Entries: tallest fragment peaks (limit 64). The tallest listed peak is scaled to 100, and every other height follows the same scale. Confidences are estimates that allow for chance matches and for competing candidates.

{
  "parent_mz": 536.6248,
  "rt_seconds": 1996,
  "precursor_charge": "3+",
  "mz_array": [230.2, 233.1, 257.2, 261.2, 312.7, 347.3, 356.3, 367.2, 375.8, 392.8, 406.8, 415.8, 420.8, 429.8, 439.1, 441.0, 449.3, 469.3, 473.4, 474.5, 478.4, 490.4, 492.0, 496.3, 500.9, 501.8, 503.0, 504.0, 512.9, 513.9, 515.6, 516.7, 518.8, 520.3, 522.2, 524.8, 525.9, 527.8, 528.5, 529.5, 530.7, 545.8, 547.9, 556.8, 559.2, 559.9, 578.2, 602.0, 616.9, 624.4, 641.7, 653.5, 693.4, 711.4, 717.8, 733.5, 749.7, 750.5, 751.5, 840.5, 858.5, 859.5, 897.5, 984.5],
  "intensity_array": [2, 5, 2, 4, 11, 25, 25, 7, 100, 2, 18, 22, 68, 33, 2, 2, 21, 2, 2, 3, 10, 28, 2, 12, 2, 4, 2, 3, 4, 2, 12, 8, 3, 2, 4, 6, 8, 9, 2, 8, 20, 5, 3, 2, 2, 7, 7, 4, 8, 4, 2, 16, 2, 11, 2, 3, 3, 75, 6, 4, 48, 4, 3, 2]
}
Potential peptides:
* [TMT6plex]-EHQSFPYNK[TMT6plex] [almost certain]
Modified residues: a TMT 6/10/11-plex tag on the N-terminus and a TMT 6/10/11-plex tag on K9
Formula: C68[13C]8H112N16[15N]2O20
Error: +1.0 ppm
Explained intensity: 74%
Cleavages seen: 6 of 8
Measured neutral mass: 1606.853 Da
Fragment matches:
- 312.7: b3++
- 347.3: b4-H2O++
- 356.3: b4++
- 375.8: y4++
- 420.8: b5-H2O++
- 429.8: b5++
- 449.3: y5++
- 478.4: b6++ or b2-H2O
- 490.4: y2
- 496.3: b2
- 530.7: p-H2O+++
- 556.8: y7++
- 559.9: b7++
- 624.4: b3
- 653.5: y3
- 693.4: b4-H2O
- 711.4: b4
- 733.5: y4-NH3
- 750.5: y4
- 751.5: y4 13C
- 840.5: b5-H2O
- 858.5: b5
- 859.5: b5 13C
- 897.5: y5
- 984.5: y6

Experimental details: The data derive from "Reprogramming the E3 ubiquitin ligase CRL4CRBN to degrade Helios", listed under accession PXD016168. Sample from Homo sapiens. Sample details: run type: fraction series; strain: Jurkat; material: cells; health: T-cell acute lymphoblastic leukemia cell line; time: 4 hours; tmt channels: vehicle (DMSO) x3, ALV1 1 µM, ALV2 1 µM; fraction: 8. The enzyme used for digestion was trypsin. Run on Orbitrap Fusion Lumos, fragmented with CID. Low-resolution MS/MS; allow 0.5 m/z on fragment masses.